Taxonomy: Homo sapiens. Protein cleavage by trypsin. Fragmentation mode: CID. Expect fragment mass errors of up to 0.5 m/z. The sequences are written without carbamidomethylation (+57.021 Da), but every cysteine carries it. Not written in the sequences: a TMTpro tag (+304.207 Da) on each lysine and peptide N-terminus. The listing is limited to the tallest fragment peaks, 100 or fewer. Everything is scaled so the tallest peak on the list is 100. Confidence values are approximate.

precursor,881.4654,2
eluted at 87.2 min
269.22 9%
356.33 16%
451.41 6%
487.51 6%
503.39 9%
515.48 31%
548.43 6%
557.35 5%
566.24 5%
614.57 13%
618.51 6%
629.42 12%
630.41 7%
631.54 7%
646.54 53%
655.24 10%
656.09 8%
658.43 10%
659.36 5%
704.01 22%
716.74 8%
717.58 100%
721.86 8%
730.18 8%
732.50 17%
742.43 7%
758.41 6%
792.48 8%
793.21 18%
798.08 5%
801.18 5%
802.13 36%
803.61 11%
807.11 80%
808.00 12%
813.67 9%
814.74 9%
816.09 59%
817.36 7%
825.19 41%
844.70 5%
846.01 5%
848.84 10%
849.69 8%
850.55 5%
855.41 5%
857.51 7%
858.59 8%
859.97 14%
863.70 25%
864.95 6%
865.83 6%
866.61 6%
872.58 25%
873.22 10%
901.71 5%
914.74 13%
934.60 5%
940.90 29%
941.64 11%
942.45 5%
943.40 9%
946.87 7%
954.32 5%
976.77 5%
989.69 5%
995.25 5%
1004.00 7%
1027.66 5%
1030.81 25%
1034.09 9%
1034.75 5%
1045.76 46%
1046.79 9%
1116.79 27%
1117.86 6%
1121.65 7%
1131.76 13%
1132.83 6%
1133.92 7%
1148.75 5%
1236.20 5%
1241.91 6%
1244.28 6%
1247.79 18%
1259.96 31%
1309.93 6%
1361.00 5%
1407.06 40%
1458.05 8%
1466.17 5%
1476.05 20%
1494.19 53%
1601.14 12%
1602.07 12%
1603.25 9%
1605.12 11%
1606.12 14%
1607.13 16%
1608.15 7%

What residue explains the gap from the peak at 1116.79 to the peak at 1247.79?
Gap: 131.00 | Match: methionine (M) | Residue mass: 131.04

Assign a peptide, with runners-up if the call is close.
PLMAPSETQFSHL [very high]

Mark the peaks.
m/z 717.58: b4
m/z 816.09: b12 2+
m/z 1494.19: b11
m/z 646.54: b3
m/z 1045.76: y9
m/z 1407.06: b10
m/z 515.48: b2
m/z 1259.96: b9
m/z 1116.79: y10
m/z 1030.81: b7
m/z 872.58: parent-H2O 2+
m/z 1476.05: b11-H2O
m/z 1247.79: y11
m/z 732.50: y6
m/z 356.33: y3
m/z 1131.76: b8
m/z 614.57: y5-NH3
m/z 814.74: b5
m/z 269.22: y2
m/z 503.39: y4
m/z 1046.79: y9 iso1
m/z 618.51: a3
m/z 1132.83: b8 iso1
m/z 1241.91: b9-H2O
m/z 1117.86: y10 iso1
m/z 487.51: a2
m/z 844.70: y7-NH3
m/z 1027.66: y9-H2O
m/z 901.71: b6
m/z 1361.00: y12

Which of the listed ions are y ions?
y2, y3, y4, y6, y9, y10, y11 and y12.

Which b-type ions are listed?
b2, b3, b4, b5, b6, b7, b8, b9, b10, b11 and b12.

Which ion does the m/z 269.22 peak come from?
m/z 269.22 is assigned as y2, that is, the last 2 residues (HL), charge 1+.